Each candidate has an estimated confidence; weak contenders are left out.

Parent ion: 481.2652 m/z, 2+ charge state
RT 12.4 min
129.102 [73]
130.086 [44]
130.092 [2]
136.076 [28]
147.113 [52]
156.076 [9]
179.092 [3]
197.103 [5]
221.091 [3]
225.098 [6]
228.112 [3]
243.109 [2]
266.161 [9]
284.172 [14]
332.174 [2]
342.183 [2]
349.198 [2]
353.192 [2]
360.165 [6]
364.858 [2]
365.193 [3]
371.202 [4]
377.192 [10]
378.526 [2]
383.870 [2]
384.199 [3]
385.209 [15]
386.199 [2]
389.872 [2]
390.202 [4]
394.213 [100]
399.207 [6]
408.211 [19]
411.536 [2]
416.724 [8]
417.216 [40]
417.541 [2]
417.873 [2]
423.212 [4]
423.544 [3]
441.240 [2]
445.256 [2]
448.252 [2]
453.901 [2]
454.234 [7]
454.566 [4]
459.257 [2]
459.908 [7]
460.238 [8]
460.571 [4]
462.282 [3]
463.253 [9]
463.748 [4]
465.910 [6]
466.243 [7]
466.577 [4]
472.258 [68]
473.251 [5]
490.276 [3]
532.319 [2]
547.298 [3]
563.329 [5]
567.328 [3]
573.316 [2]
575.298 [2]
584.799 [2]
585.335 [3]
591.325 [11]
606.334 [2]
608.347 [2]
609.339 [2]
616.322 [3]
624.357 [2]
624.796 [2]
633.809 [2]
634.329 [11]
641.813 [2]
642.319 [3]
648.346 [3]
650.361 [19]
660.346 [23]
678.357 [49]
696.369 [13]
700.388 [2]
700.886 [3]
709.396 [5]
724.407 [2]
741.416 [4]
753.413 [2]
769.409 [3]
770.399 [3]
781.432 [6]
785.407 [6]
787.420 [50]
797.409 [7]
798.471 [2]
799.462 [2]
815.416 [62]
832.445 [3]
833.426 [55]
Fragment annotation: 147.11 y_1 +K; 284.17 y_2 +H; 371.20 y_3 +S; 585.34 y_5 +IT; 221.09 b_2 +YG; 377.19 b_3 +R; 490.28 b_4 +I; 591.33 b_5 +T; 678.36 b_6 +S; 815.42 b_7 +H; 408.21 b_7++; 129.10 y_1-H2O; 130.09 y_1-NH3; 266.16 y_2-H2O; 353.19 y_3-H2O; 567.33 y_5-H2O; 724.41 y_6-NH3; 781.43 y_7-NH3; 360.17 b_3-NH3; 473.25 b_4-NH3; 573.32 b_5-H2O; 660.35 b_6-H2O; 797.41 b_7-H2O; 399.21 b_7-H2O++; 349.20 a_3; 462.28 a_4; 563.33 a_5; 650.36 a_6; 787.42 a_7; 197.10 int. SH-CO; 225.10 int. SH; 136.08 imm Y
Peptide call: YGRITSHK (confidence 99%)
Elemental formula: C42H68N14O12; Monoisotopic mass: 960.5141 Da; Error: +1.8 ppm; Explained intensity: 52%; Bonds covered: 6 of 7; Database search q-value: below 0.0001; From protein: Polyadenylate-binding protein (LOC113496349, A0A7E5VT50); Position in protein: 215-222; Taxon: Trichoplusia ni; Residues the ladder does not order: Y1-G2

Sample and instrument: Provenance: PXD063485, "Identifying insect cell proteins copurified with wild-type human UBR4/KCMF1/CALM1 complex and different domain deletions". Taxon: Trichoplusia ni. Sample conditions: strain: High Five cells; material: purified recombinant human UBR4/KCMF1/CALM1 complex with copurified insect proteins; extract: HisTrap affinity and size-exclusion purification. Proteins were proteolysed with trypsin. Instrument = Orbitrap Exploris 480; fragmentation = HCD.